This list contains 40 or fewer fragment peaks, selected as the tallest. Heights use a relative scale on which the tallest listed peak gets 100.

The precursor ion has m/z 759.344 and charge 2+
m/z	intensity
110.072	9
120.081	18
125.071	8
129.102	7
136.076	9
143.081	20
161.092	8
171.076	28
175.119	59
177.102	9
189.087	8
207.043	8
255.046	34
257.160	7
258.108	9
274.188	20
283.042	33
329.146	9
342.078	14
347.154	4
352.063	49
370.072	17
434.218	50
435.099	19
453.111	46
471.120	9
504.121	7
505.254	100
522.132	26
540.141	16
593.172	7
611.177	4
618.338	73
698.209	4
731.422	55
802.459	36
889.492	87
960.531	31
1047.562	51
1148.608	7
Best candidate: C[+47.9847]MSTSASALLAC[+57.0215]VR (90%)
Mods: trioxidation on C1 and carbamidomethylation on C12
Share of listed intensity explained: 84%
From protein: Talin rod domain-containing protein 1 (TLNRD1, Q9H1K6)
Residues: 220-233
Taxon: Homo sapiens
Precursor neutral mass: 1516.673 Da
Order taken from the database: C1-M2
Ion assignments:
110.072	9	?
120.081	18	?
125.071	8	?
129.102	7	?
136.076	9	?
143.081	20	?
161.092	8	int(ST-CO)
171.076	28	int(ST-H2O)
175.119	59	y1
177.102	9	?
189.087	8	int(ST)
207.043	8	?
255.046	34	a2
257.160	7	y2-NH3
258.108	9	?
274.188	20	y2
283.042	33	b2
329.146	9	?
342.078	14	a3
347.154	4	int(STSA)
352.063	49	b3-H2O
370.072	17	b3
434.218	50	y3
435.099	19	?
453.111	46	b4-H2O
471.120	9	b4
504.121	7	?
505.254	100	y4
522.132	26	?
540.141	16	b5-H2O
593.172	7	?
611.177	4	b6-H2O
618.338	73	y5
698.209	4	b7-H2O
731.422	55	y6
802.459	36	y7
889.492	87	y8
960.531	31	y9
1047.562	51	y10
1148.608	7	y11

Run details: Sample source (organism): Homo sapiens. The sample: strain: HEK293T; material: cell lysate; genotype: transient expression of GFP-TLNRD1; treatment: GFP-TLNRD1 bait; medium: DMEM with 10% fetal bovine serum; extract: GFP-Trap pulldown. The proteins were cleaved with trypsin. Note that the data were acquired on Orbitrap Fusion Lumos with HCD fragmentation.